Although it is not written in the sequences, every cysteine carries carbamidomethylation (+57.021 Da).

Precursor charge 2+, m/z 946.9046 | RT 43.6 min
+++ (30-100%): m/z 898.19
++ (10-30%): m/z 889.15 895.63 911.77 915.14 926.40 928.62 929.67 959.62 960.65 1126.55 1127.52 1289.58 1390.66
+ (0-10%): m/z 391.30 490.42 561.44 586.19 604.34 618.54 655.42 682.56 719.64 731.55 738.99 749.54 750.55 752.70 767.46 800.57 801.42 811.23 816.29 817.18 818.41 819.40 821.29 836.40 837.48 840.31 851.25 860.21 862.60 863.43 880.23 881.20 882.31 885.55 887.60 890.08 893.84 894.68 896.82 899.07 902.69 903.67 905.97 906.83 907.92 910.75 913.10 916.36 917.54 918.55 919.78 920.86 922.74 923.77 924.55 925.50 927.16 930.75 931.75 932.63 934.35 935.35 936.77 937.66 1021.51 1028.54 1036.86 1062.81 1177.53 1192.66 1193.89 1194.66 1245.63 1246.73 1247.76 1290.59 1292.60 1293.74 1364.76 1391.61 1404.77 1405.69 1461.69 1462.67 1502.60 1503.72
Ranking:
1) SSSGLATYS(+79.97)PPM(+15.99)GAVSER | 99%
PTMs: phosphorylation on S9 and oxidation on M12; Formula: C75H122N21O32PS; Intensity explained: 45%; Organism: Mus musculus; Neutral mass: 1891.795 Da; Stretches of unproven order: S1-L5, P11-G13, S16-R18
Labelled peaks: precursor-H3PO4^2 (898.19), y9 (959.62), y10 (1126.55), y10 isotope (1127.52), y11 (1289.58), y12 (1390.66), y9 isotope (960.65), y13^2 (731.55), y12 isotope (1391.61), b9-H3PO4 (836.40), y8 (862.60), b9 (934.35), y4 (490.42), y3 (391.30), b8-H2O (749.54), y11 isotope (1290.59), b15 (1502.60), b15-H3PO4 (1404.77), y13 (1461.69), b8 (767.46), b15 isotope (1503.72), b15-H3PO4 isotope (1405.69), y8 isotope (863.43), b9-H3PO4 isotope (837.48), y12-H3PO4 (1292.60), y12-H3PO4 isotope (1293.74), b12-H3PO4 (1177.53), b8-H2O isotope (750.55), y5 (561.44), y10-H3PO4 (1028.54), b7 (604.34)

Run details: organism=Mus musculus. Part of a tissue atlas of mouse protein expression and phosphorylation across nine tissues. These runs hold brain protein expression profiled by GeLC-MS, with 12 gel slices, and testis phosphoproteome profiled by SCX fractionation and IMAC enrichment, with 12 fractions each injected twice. Sample conditions: run type: fraction series; material: brain; extract: whole proteome, in-gel tryptic digest; fraction: 2. Digested with trypsin. Peptides were fragmented with CID and the spectra were recorded on LTQ Orbitrap. Low-resolution MS/MS; allow 0.5 m/z on fragment masses.